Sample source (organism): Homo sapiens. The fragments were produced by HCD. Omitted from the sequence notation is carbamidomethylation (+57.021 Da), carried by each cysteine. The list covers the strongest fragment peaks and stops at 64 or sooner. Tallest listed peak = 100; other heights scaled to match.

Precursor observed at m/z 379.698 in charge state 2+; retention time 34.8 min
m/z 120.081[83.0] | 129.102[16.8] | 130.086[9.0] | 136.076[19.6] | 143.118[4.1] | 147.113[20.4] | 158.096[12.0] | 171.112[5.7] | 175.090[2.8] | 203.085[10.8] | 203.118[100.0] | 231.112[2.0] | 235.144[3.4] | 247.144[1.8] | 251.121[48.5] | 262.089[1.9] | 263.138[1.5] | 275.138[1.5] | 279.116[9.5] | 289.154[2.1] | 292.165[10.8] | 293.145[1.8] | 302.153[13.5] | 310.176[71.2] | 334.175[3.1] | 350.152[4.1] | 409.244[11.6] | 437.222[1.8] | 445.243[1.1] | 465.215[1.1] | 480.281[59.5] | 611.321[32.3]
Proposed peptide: FMAVYK
Certainty: 99%
Chemical formula: C37H55N7O8S
Theoretical neutral mass: 757.3833 Da
Matched intensity: 78%
Backbone bonds with an ion: 5 of 5
Residues whose order the peaks leave open: none
Explained peaks:
imm. F: 120.081
y1-H2O: 129.102
y1-NH3: 130.086
imm. Y: 136.076
internal AV-CO: 143.118
y1: 147.113
internal AV: 171.112
internal MA-CO: 175.090
internal MA: 203.085
internal VY-CO: 235.144
a2: 251.121
internal VY: 263.138
b2: 279.116
y2-H2O: 292.165
internal MAV: 302.153
y2: 310.176
internal AVY: 334.175
b3: 350.152
y3: 409.244
internal MAVY: 465.215
y4: 480.281
y5: 611.321